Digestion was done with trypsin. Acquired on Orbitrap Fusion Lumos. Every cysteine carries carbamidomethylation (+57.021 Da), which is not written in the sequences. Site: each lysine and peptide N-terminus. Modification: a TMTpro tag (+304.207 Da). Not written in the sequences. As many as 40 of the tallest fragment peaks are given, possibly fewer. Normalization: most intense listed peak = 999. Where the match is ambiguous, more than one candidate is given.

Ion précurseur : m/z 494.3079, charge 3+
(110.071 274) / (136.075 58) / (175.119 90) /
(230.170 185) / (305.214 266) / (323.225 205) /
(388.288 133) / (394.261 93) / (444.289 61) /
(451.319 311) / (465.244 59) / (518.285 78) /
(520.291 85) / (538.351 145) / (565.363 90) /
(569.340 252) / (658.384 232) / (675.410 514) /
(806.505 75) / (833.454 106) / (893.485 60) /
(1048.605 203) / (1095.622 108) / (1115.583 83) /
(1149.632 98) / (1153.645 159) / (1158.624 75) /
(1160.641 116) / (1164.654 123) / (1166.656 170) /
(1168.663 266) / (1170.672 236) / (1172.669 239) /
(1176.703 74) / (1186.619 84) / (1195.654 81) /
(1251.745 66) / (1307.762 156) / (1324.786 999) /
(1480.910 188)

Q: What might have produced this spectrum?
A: RVDIQNK (prob. 0.98)

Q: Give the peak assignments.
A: 675.410 [b3], 451.319 [y1], 305.214 [cleaved tag], 658.384 [b3-17], 1480.910 [parent], 565.363 [y2], 806.505 [y4]

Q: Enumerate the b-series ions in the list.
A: b3.